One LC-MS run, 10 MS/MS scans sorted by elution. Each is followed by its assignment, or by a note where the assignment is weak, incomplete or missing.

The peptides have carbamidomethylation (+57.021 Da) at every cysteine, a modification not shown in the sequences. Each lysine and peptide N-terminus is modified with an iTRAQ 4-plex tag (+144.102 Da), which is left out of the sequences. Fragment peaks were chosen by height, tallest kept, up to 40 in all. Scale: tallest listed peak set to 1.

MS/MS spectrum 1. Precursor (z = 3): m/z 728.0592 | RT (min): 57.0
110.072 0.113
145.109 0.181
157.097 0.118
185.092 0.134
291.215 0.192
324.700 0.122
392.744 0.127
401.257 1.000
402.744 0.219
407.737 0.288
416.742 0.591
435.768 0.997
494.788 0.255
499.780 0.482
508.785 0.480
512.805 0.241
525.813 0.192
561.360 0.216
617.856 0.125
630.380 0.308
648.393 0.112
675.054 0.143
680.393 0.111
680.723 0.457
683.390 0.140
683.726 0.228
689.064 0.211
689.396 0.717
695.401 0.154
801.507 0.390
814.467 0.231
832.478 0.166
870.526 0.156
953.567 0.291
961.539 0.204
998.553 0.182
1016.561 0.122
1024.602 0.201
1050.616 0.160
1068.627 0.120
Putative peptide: SGKSPSPSPTS(ph)PGSLRK
Probability: 0.90
Monoisotopic mass: 2181.1520 Da
Precursor error: +1.7 ppm
Marked peaks: y6 2+ at 401.257, y7-H3PO4 2+ at 435.768, b6 2+ at 416.742, b8-H2O 2+ at 499.780, b8 2+ at 508.785, y6 at 801.507, b4-H2O at 630.380, b6-H2O 2+ at 407.737, b6-H2O at 814.467, b3 at 561.360, y1 at 291.215, b8-H2O at 998.553, intact tag at 145.109, b6 at 832.478, y7-H3PO4 at 870.526, precursor-H3PO4 3+ at 695.401, int SP at 185.092, y6-NH3 2+ at 392.744, b8 at 1016.561, b4 2+ at 324.700, y9-H3PO4 at 1068.627, int SP-CO at 157.097, b4 at 648.393

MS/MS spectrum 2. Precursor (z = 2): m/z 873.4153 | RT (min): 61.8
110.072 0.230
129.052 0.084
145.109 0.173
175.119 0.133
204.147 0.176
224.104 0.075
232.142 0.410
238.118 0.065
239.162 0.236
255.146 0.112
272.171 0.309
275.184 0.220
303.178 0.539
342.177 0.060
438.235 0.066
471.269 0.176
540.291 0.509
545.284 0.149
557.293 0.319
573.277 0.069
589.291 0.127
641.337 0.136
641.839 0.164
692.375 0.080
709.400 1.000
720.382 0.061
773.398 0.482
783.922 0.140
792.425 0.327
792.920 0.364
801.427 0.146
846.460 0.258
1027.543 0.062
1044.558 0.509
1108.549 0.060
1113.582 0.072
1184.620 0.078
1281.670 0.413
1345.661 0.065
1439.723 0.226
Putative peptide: SAPAS(ph)PTHPGLM(ox)SPR
Probability: 0.98
Monoisotopic mass: 1744.8090 Da
Precursor error: +4.1 ppm
Marked peaks: y7-CH4SO at 709.400, b2 at 303.178, y10-CH4SO at 1044.558, b5-H3PO4 at 540.291, y7 at 773.398, b1 at 232.142, y2 at 272.171, y8-CH4SO at 846.460, immonium H at 110.072, a2 at 275.184, b4 at 471.269, a1 at 204.147, intact tag at 145.109, y1 at 175.119, y11-H3PO4 2+ at 589.291, y2-NH3 at 255.146, y13-H3PO4 at 1345.661, y3-NH3 at 342.177, y10 at 1108.549

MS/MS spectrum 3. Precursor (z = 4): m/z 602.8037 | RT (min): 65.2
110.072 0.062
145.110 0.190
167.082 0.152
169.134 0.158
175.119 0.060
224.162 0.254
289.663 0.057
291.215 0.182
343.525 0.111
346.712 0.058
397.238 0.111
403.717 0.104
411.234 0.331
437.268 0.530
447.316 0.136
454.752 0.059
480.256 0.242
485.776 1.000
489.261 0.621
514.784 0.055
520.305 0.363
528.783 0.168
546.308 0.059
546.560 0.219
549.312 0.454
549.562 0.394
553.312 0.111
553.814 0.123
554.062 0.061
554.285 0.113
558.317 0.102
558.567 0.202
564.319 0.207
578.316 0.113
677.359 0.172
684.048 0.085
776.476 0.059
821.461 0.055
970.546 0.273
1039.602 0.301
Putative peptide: TSSKESS(ph)PVPS(ph)PTLDRK
Probability: 0.95
Monoisotopic mass: 2407.1763 Da
Precursor error: +3.9 ppm
Marked peaks: b7-H3PO4 2+ at 489.261, y6 2+ at 437.268, y8-H3PO4 2+ at 520.305, b5 2+ at 411.234, y8-H3PO4 at 1039.602, y2 2+ at 224.162, intact tag at 145.110, y1 at 291.215, y2 at 447.316, y5 at 776.476, b6 2+ at 454.752, b4 2+ at 346.712, b5 at 821.461

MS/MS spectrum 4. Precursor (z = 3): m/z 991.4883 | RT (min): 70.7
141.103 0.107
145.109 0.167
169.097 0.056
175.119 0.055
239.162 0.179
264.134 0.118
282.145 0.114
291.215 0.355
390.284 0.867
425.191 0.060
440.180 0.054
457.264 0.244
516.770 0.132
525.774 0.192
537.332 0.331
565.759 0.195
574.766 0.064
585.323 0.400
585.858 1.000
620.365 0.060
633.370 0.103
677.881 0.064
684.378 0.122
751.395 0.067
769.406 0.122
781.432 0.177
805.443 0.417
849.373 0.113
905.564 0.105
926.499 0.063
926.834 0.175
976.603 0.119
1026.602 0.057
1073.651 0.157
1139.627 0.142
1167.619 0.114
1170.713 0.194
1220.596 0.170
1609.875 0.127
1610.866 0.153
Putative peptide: RSS(ph)QPSPTTVPASDS(ph)PPAKQDVK
Probability: 0.50
Runners-up: RS(ph)SQPSPTTVPASDS(ph)PPAKQDVK (0.25); RSSQPS(ph)PTTVPASDS(ph)PPAKQDVK (0.20)
Too few site-determining ions to place the modification firmly.
Marked peaks, assuming the first: y8 2+ at 585.858, y2 at 390.284, y13-H3PO4 2+ at 805.443, b4-H3PO4 at 585.323, y1 at 291.215, y7 2+ at 537.332, b3-H3PO4 at 457.264, y8 at 1170.713, int PPAKQD at 781.432, intact tag at 145.109, y7 at 1073.651, y13-H3PO4 13C at 1610.866, y13-H3PO4 at 1609.875, b6-H3PO4 at 769.406, int PAKQD at 684.378, y6 at 976.603, int PSP-H2O at 264.134, b10-H3PO4 at 1167.619, int PSP at 282.145, b6-H2O at 849.373, int PA-CO at 141.103, y5 at 905.564, y4 at 633.370, b9-H2O 2+ at 574.766, y10-H3PO4 2+ at 677.881, b6-H2O 2+ at 425.191, y9-H3PO4 2+ at 620.365, int PA at 169.097

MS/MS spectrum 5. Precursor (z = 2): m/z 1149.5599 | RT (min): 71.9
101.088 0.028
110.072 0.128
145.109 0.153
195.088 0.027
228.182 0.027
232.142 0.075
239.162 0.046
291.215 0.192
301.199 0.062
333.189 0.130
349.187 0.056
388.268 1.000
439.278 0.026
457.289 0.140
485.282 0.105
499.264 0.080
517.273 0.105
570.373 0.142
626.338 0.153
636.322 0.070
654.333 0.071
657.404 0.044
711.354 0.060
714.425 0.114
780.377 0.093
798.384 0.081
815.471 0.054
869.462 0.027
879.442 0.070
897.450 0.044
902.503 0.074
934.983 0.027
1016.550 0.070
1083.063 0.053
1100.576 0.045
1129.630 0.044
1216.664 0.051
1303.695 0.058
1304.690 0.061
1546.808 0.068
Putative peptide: STPSHGSVSSLNSTGSLS(ph)PK
Probability: 0.99
Monoisotopic mass: 2297.1144 Da
Precursor error: -4.0 ppm
Marked peaks: y2 at 388.268, y1 at 291.215, a5 at 626.338, intact tag at 145.109, y4-H3PO4 at 570.373, y3-H3PO4 at 457.289, b2 at 333.189, immonium H at 110.072, y6-H3PO4 at 714.425, b4 at 517.273, b7-H2O at 780.377, b7 at 798.384, b4-H2O at 499.264, b1 at 232.142, y8-H3PO4 at 902.503, b5 at 654.333, b5-H2O at 636.322, y9-H3PO4 at 1016.550, b8-H2O at 879.442, y15-H3PO4 at 1546.808, y12-H3PO4 13C at 1304.690, b6 at 711.354, y12-H3PO4 at 1303.695, y7-H3PO4 at 815.471, y11-H3PO4 at 1216.664, precursor-H3PO4 2+ at 1100.576, y5-H3PO4 at 657.404, b8 at 897.450, y10-H3PO4 at 1129.630, a8 at 869.462, int HG at 195.088

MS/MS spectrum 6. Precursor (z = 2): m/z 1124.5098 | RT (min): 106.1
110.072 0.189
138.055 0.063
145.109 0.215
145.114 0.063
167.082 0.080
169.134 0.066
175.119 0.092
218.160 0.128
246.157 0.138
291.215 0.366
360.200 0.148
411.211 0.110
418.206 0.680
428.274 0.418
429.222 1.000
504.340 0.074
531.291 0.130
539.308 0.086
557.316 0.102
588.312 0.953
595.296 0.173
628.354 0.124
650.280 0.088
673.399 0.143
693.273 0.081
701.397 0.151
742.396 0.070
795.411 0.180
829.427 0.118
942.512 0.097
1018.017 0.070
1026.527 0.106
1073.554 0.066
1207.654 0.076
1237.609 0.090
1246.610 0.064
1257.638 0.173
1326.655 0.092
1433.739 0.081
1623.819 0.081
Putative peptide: TNS(ph)PSIS(ph)PSMLSNAEHK
Probability: 0.50
Runners-up: TNS(ph)PS(ph)ISPSMLSNAEHK (0.40)
Too few site-determining ions to place the modification firmly.
Marked peaks, assuming the first: b3-H3PO4 at 429.222, y2 at 428.274, y1 at 291.215, intact tag at 145.109, immonium H at 110.072, y10 at 1257.638, b2 at 360.200, b1 at 246.157, a1 at 218.160, y4 at 628.354, y6 at 829.427, y3 at 557.316, y7 at 942.512, y11-H3PO4 at 1326.655, y3-H2O at 539.308, y14-H3PO4 at 1623.819, b5-H2O at 693.273, y5 at 742.396, y8 at 1073.554

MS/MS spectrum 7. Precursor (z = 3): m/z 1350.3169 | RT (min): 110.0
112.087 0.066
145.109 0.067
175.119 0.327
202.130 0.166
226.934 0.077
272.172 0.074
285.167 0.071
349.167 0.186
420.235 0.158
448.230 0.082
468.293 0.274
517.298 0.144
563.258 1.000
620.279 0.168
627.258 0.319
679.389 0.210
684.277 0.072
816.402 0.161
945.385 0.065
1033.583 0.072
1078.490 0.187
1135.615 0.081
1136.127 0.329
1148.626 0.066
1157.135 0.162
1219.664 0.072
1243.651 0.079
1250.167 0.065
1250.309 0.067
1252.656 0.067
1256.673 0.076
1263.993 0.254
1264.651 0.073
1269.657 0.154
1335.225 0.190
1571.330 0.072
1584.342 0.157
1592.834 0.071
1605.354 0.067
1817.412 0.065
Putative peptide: GM(ox)YDGPVFDLTTT(ph)PKGGTPAGSTRGS(ph)PTRPNPPVR
Probability: 0.40
Runners-up: GM(ox)YDGPVFDLTTTPKGGT(ph)PAGSTRGS(ph)PTRPNPPVR (0.10); GM(ox)YDGPVFDLT(ph)TTPKGGTPAGSTRGS(ph)PTRPNPPVR (0.05); GM(ox)YDGPVFDLTTT(ph)PKGGT(ph)PAGSTRGSPTRPNPPVR (0.05)
Too few site-determining ions to place the modification firmly.
Marked peaks, assuming the first: b4-CH4SO at 563.258, y1 at 175.119, b4 at 627.258, y4 at 468.293, y6 at 679.389, b9-CH4SO at 1078.490, b2 at 349.167, b5-CH4SO at 620.279, b1 at 202.130, y22-H3PO4 2+ at 1157.135, b7-CH4SO at 816.402, y9 2+ at 517.298, b3-CH4SO at 448.230, b5 at 684.277, y9 at 1033.583, b2-CH4SO at 285.167, intact tag at 145.109, immonium R-NH3 at 112.087

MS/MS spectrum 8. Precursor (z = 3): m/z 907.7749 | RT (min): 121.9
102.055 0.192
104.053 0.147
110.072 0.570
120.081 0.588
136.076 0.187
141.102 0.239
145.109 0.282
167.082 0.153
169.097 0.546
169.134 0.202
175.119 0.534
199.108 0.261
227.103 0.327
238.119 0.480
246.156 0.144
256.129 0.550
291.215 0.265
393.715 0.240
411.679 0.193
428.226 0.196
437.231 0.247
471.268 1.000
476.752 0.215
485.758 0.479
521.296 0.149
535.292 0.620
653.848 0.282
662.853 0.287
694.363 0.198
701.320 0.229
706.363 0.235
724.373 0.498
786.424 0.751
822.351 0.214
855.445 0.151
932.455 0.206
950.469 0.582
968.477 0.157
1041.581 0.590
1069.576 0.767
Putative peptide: SRSPVDSPVPASMFAPEPSS(ph)PGAAR
Probability: 0.85
Monoisotopic mass: 2720.2751 Da
Precursor error: +10.2 ppm
Marked peaks: y5 at 471.268, b9 at 1069.576, b6 at 786.424, b9 2+ at 535.292, a9 at 1041.581, immonium F at 120.081, b17 2+ at 950.469, int PAS at 256.129, int PA at 169.097, y1 at 175.119, y8-H3PO4 at 724.373, int PAS-H2O at 238.119, b8 2+ at 485.758, int PE at 227.103, b12 2+ at 662.853, b12-H2O 2+ at 653.848, intact tag at 145.109, int PE-CO at 199.108, b7 2+ at 437.231, b6 2+ at 393.715, int PA-CO at 141.102, b8-H2O 2+ at 476.752, y8 at 822.351, b7-H2O 2+ at 428.226, y8 2+ at 411.679, immonium E at 102.055, b7-H2O at 855.445, immonium M at 104.053, y2 at 246.156

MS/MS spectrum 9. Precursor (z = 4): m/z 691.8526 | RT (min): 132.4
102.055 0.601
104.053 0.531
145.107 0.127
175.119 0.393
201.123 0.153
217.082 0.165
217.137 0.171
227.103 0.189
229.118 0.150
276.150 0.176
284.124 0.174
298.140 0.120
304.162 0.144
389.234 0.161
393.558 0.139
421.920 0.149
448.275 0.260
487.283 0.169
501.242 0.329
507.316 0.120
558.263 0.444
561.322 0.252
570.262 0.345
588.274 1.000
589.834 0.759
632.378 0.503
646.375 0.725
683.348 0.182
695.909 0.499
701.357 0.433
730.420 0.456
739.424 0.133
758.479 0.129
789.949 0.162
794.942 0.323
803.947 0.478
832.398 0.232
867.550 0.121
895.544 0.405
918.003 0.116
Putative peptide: MLPKHPEGIVSEVEMLSS(ph)QER
Probability: 0.80
Runners-up: MLPKHPEGIVSEVEMLS(ph)SQER (0.10)
Too few site-determining ions to place the modification firmly.
Marked peaks, assuming the first: y5-H3PO4 at 588.274, b8 2+ at 589.834, b9 2+ at 646.375, immonium E at 102.055, immonium M at 104.053, b10 2+ at 695.909, b12 2+ at 803.947, b11-H2O 2+ at 730.420, y6-H3PO4 at 701.357, b5 at 895.544, y1 at 175.119, y4-H3PO4 at 501.242, b12-H2O 2+ at 794.942, b5 2+ at 448.275, b7 2+ at 561.322, y7-H3PO4 at 832.398, int PE at 227.103, b1 at 276.150, int PEG at 284.124, int SE at 217.082, b2 at 389.234, int LS at 201.123, int EV at 229.118, y2 at 304.162, b8 3+ at 393.558, b11 2+ at 739.424, b4 at 758.479, a5 at 867.550, int PKH at 507.316, b14 2+ at 918.003

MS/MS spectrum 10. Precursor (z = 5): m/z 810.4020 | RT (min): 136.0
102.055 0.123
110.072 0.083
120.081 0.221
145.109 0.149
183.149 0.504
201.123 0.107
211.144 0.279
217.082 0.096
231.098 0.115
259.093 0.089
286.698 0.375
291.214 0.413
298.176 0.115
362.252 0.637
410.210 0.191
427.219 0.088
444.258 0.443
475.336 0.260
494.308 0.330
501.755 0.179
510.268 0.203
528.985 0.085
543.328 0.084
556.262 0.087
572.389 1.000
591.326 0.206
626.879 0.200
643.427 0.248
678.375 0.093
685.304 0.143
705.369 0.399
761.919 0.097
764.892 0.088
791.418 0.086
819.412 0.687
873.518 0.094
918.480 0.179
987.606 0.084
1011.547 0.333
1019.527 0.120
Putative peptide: VAEFNNVTPLSEEEVTSVKDM(ox)S(ph)PSAETEAPLAK
Probability: 0.45
Runners-up: VAEFNNVTPLSEEEVTSVKDM(ox)SPS(ph)AETEAPLAK (0.15); VAEFNNVTPLS(ph)EEEVTSVKDM(ox)SPSAETEAPLAK (0.10); VAEFNNVTPLSEEEVTS(ph)VKDM(ox)SPSAETEAPLAK (0.10)
Too few site-determining ions to place the modification firmly.
Marked peaks, assuming the first: y4 at 572.389, b6 at 819.412, y2 at 362.252, int PL-CO at 183.149, b3 at 444.258, y1 at 291.214, b5 at 705.369, y4 2+ at 286.698, int PL at 211.144, y3 at 475.336, y5 at 643.427, immonium F at 120.081, b4 at 591.326, b7 at 918.480, intact tag at 145.109, int PLSEEE at 685.304, immonium E at 102.055, b8 at 1019.527, int VTP at 298.176, int ET at 231.098, int VT at 201.123, int SE at 217.082, y7 at 873.518, int EE at 259.093, int PLSE at 427.219, int PLSEE at 556.262, a6 at 791.418

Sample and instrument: The sample analysed here came from Mus musculus. Peptides were generated by digestion with trypsin. The instrument used was Q Exactive.